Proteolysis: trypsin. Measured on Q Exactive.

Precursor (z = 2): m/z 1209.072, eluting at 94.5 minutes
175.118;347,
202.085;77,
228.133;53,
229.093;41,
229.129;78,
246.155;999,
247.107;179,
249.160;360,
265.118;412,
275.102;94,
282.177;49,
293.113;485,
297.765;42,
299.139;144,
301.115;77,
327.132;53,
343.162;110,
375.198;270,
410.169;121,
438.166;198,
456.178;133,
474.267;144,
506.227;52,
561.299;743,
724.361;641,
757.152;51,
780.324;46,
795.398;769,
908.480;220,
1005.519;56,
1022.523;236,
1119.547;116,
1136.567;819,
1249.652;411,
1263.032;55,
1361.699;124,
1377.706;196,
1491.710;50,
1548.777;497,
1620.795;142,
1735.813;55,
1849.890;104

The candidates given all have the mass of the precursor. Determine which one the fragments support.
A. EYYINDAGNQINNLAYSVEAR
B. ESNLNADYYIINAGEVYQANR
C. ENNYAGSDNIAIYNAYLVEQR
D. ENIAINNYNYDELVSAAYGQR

Result: A, EYYINDAGNQINNLAYSVEAR. Matching b and y ions: 15 for A, 1 for B, 1 for C and 1 for D.

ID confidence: 0.99
What each peak is: 175.118 -> y1 | 228.133 -> internal IN | 229.093 -> internal NN | 229.129 -> y2-NH3 | 246.155 -> y2 | 265.118 -> a2 | 275.102 -> b2-H2O | 293.113 -> b2 | 299.139 -> internal YY-CO | 301.115 -> internal NDA | 327.132 -> internal YY | 343.162 -> internal IND | 375.198 -> y3 | 438.166 -> b3-H2O | 456.178 -> b3 | 474.267 -> y4 | 506.227 -> internal YIND | 561.299 -> y5 | 724.361 -> y6 | 780.324 -> b6-H2O | 795.398 -> y7 | 908.480 -> y8 | 1022.523 -> y9 | 1119.547 -> y10-NH3 | 1136.567 -> y10 | 1249.652 -> y11 | 1377.706 -> y12 | 1548.777 -> y14